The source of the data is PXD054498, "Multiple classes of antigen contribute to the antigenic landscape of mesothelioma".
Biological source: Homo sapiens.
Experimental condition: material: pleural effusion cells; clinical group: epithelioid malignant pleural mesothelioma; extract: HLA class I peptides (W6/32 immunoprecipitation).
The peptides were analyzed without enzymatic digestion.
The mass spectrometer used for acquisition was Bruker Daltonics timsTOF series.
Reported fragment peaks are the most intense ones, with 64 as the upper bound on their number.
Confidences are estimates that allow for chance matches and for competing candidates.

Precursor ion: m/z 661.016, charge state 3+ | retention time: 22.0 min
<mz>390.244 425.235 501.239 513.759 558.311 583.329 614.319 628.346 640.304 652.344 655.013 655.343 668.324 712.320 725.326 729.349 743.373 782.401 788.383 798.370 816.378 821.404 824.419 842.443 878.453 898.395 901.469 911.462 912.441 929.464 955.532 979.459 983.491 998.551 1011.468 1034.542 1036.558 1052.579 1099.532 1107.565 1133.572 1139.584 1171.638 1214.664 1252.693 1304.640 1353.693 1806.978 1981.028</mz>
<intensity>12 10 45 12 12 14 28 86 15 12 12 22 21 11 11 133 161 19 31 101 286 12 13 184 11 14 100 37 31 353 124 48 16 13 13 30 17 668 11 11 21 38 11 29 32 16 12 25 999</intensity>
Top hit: RETNLDSLPLVDTHSKR (prob. 99%)
Modifications: none
Formula: C83H141N27O29
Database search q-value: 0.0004
Matched peaks: {"y3+": 390.244, "y5+": 628.346, "y6+": 743.373, "y7+": 842.443, "y8+": 955.532, "y9+": 1052.579, "y10++": 583.329, "y11+": 1252.693, "b4+": 501.239, "b5+": 614.319, "b6+": 729.349, "b7+": 816.378, "b8+": 929.464, "b9++": 513.759, "b10+": 1139.584, "b12+": 1353.693, "b6-NH3+": 712.320, "b7-H2O+": 798.370, "b8-H2O+": 911.462, "b8-NH3+": 912.441, "a7+": 788.383, "a8+": 901.469, "p-H2O+++": 655.013, "p-NH3+++": 655.343, "p+": 1981.028, "int. PLVD": 425.235}